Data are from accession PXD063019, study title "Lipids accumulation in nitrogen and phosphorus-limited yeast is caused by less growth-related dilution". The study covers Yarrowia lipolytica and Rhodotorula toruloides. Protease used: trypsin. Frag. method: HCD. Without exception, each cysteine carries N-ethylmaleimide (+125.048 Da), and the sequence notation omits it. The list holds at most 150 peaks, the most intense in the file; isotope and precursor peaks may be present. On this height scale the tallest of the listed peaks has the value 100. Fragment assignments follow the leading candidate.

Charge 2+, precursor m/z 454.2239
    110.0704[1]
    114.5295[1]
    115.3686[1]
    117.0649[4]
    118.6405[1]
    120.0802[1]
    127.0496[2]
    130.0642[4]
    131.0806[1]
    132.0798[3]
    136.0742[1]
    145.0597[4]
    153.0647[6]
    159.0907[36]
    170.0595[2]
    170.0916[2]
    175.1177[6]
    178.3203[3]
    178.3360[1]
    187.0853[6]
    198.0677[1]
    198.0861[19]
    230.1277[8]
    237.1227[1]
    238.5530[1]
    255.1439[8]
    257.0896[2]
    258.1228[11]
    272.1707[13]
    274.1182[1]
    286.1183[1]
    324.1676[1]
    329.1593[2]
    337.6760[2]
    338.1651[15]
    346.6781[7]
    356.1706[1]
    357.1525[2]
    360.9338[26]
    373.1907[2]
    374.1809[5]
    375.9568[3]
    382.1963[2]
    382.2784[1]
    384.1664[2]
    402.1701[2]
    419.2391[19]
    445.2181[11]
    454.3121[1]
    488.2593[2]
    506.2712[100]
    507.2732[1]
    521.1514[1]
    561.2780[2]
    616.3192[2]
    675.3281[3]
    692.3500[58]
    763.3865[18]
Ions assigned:
* 175.1177 = y1+ +R
* 272.1707 = y2+ +P
* 419.2391 = y3+ +F
* 506.2712 = y4+ +S
* 692.3500 = y5+ +W
* 346.6781 = y5++
* 763.3865 = y6+ +A
* 382.1963 = y6++
* 145.0597 = b2+ +GS
* 255.1439 = y2-NH3+
* 488.2593 = y4-H2O+
* 675.3281 = y5-NH3+
* 337.6760 = y5-H2O++
* 338.1651 = y5-NH3++
* 373.1907 = y6-H2O++
* 127.0496 = b2-H2O+
* 198.0861 = b3-H2O+
* 384.1664 = b4-H2O+
* 117.0649 = a2+
* 445.2181 = precursor-H2O++
* 230.1277 = internal AW-CO
* 258.1228 = internal AW
* 274.1182 = internal WS
* 120.0802 = imm F
* 159.0907 = imm W
* 507.2732 = y4+ isotope
Possible identities:
1) GSAWSFPR: 99%
PTMs: none
Precursor mass error: -1.7 ppm
Share of listed intensity explained: 80%
Observed mass: 906.433 Da
Residues the ladder does not order: G1-S2